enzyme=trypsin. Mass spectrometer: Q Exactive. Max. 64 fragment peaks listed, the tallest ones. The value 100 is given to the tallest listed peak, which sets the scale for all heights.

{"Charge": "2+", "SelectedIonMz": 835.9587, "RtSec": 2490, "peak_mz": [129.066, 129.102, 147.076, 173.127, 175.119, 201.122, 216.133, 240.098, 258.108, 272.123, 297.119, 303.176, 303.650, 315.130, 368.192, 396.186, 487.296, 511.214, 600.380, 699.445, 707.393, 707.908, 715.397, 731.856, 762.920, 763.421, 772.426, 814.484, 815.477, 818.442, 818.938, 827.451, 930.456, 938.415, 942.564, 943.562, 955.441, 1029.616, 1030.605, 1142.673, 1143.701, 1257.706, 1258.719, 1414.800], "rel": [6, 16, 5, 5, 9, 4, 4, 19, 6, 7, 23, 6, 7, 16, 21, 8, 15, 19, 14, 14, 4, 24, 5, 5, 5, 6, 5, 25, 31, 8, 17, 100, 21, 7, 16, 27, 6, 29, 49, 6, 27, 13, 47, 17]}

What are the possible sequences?
* EQGVDLSKDVLALQR, probability 99%

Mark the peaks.
173.127	internal LS-CO
175.119	y(1)
201.122	internal LS
216.133	internal SK
240.098	b(2)-H2O
258.108	b(2)
272.123	internal GVD
297.119	b(3)-H2O
303.176	y(2)
315.130	b(3)
396.186	b(4)-H2O
487.296	y(4)
511.214	b(5)-H2O
600.380	y(5)
699.445	y(6)
707.393	y(13)^2+
762.920	y(14)-NH3^2+
763.421	y(14)-NH3^2+ 13C
814.484	y(7)
827.451	prec-NH3^2+
942.564	y(8)
955.441	b(9)-NH3
1029.616	y(9)
1142.673	y(10)
1257.706	y(11)

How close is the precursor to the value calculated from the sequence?
The error is +1.8 ppm, given a calculated m/z of 835.9572.